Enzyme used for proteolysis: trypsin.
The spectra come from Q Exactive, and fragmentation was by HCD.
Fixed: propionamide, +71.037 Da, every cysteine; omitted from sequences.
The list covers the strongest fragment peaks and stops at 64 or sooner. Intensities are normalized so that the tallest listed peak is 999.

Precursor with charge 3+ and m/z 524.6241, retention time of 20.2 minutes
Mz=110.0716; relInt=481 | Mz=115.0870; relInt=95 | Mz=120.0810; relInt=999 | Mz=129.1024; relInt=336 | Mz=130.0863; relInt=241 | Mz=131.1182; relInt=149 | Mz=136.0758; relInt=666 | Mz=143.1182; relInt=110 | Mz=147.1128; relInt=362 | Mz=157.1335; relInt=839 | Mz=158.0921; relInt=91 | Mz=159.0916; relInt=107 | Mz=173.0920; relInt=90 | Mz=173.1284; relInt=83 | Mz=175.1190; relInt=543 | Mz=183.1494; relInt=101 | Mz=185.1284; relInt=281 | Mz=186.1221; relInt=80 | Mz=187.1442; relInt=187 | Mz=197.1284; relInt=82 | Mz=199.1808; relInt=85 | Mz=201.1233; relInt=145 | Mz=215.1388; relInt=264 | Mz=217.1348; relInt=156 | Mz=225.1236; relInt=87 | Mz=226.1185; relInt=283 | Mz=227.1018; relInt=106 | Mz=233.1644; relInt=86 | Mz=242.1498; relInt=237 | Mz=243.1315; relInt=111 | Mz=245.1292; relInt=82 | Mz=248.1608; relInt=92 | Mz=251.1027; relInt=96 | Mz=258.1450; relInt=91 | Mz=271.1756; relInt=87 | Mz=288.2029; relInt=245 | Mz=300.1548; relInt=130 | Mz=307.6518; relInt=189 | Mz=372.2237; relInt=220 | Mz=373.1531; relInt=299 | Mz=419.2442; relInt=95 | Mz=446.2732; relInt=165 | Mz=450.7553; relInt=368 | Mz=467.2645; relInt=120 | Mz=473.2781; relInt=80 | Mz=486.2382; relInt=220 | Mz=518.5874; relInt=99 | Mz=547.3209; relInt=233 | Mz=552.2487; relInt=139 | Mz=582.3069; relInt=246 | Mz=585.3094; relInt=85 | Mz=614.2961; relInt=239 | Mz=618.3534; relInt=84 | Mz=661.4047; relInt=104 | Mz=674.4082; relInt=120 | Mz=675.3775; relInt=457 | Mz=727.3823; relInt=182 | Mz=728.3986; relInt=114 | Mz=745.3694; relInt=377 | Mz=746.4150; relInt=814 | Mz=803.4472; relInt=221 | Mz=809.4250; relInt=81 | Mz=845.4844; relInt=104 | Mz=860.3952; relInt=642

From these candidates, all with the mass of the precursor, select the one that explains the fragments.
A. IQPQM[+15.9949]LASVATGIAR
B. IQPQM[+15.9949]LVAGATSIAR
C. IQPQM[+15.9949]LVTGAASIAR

Select B (IQPQM[+15.9949]LVAGATSIAR). b and y ions with a match: 6 for A, 11 for B and 8 for C.

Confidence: high, 98%
Fragment annotation: y1-NH3 = 158.0921; y1 = 175.1190; b2-NH3 = 225.1236; b2 = 242.1498; internal PQM[+15.9949] = 373.1531; y4 = 446.2732; b4 = 467.2645; internal PQM[+15.9949]L = 486.2382; y5 = 547.3209; internal PQM[+15.9949]LV = 585.3094; b5 = 614.2961; y6 = 618.3534; y7 = 675.3775; b6 = 727.3823; y8-H2O = 728.3986; y8 = 746.4150; b7-NH3 = 809.4250; y9 = 845.4844